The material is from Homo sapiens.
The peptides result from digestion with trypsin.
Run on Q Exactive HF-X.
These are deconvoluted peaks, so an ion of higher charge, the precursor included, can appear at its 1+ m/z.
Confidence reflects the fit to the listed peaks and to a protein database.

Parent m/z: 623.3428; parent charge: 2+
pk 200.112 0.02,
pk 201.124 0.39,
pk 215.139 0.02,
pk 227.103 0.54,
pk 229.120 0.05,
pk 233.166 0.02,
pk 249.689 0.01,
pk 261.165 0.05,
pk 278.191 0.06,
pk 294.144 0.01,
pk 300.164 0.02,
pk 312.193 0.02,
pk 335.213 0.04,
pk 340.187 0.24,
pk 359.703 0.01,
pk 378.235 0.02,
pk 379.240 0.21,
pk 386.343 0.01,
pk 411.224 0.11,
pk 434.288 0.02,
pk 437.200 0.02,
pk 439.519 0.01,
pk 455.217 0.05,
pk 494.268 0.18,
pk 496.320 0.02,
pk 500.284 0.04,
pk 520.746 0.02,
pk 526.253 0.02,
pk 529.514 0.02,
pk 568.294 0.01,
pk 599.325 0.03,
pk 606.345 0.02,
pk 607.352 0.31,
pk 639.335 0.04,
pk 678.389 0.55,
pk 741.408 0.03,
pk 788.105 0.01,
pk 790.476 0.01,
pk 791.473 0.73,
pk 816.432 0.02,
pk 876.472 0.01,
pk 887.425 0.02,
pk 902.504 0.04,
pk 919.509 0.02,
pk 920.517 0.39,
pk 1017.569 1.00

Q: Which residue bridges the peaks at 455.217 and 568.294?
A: The separation is 113.077, consistent with leucine or isoleucine (L/I) at residue mass 113.084.

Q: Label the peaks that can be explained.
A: y_2 (278.191), y_3 (379.240), y_4 (494.268), y_5 (607.352), y_6 (678.389), y_7 (791.473), y_8 (920.517), y_9 (1017.569), b_2 (229.120), b_4 (455.217), b_5 (568.294), b_6 (639.335), y_2-NH3 (261.165), y_8-H2O (902.504), y_9-H2O++ (500.284), b_4-H2O (437.200), a_2 (201.124), internal PE (227.103), internal LPE (340.187), internal PELA (411.224)

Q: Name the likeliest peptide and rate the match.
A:
1. DLPELALDTPR[+6.0201], 99%

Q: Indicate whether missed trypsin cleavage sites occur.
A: Missed sites: 0.

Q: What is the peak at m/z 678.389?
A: m/z 678.389 is due to y_6, that is, the last 6 residues (ALDTPR), charge 1+.

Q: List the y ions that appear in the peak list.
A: y2, y3, y4, y5, y6, y7, y8 and y9.